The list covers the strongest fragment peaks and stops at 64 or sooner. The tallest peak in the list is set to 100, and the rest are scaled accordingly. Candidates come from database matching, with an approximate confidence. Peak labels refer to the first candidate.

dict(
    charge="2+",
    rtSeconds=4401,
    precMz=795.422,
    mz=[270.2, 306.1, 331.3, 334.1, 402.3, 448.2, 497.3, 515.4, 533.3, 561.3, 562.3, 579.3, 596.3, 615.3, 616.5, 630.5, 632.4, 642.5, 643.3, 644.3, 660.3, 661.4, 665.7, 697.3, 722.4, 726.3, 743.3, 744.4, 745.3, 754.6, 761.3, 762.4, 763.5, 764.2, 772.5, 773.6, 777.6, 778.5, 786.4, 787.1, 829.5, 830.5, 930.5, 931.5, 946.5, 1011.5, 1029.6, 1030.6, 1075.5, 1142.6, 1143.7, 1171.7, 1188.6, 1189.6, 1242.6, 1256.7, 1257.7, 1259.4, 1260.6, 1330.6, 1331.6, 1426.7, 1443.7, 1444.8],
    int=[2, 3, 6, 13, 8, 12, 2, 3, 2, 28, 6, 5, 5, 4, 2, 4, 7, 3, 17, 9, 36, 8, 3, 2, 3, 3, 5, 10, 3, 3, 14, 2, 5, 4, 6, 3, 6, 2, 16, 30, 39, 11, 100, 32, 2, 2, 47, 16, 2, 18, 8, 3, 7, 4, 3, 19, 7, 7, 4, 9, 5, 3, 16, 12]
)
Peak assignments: 331.3 y3 +ALK, 402.3 y4 +A, 772.5 y7 +QEI, 829.5 y8 +G, 930.5 y9 +T, 1029.6 y10 +V, 1142.6 y11 +L, 1256.7 y12 +N, 334.1 b2 +M[+15.9949]W, 448.2 b3 +N, 561.3 b4 +L, 660.3 b5 +V, 761.3 b6 +T, 946.5 b8 +GQ, 1075.5 b9 +E, 1188.6 b10 +I, 1330.6 b12 +AA, 1443.7 b13 +L, 497.3 y5-H2O, 1011.5 y10-H2O, 643.3 b5-NH3, 743.3 b6-H2O, 744.4 b6-NH3, 1242.6 b11-NH3, 1426.7 b13-NH3, 306.1 a2, 533.3 a4, 632.4 a5, 786.4 parent-H2O++, 562.3 b4 isotope, 661.4 b5 isotope, 745.3 b6-NH3 isotope, 762.4 b6 isotope, 773.6 y7 isotope, 830.5 y8 isotope, 931.5 y9 isotope, 1030.6 y10 isotope, 1143.7 y11 isotope, 1189.6 b10 isotope, 1257.7 y12 isotope, 1331.6 b12 isotope, 1444.8 b13 isotope
Interpretation: M[+15.9949]WNLVTGQEIAALK, confident, 98%
Modifications: oxidation on M1
Chemical formula: C71H116N18O21S
Share of listed intensity explained: 84%
Cleavages seen: 12 of 13
Order not shown by the fragments: M1-W2

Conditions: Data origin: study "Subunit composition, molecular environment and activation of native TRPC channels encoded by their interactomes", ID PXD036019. Species in the dataset: Mus musculus and Rattus norvegicus. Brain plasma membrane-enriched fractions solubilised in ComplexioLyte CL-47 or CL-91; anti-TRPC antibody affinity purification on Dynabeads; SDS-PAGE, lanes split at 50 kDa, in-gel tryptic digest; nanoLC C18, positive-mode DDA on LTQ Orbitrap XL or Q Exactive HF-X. Experimental condition: material: brain plasma membrane-enriched fraction; extract: solubilised in ComplexioLyte CL-91. Proteolysis: trypsin. Fragment masses are of low resolution, good to about 0.5 m/z.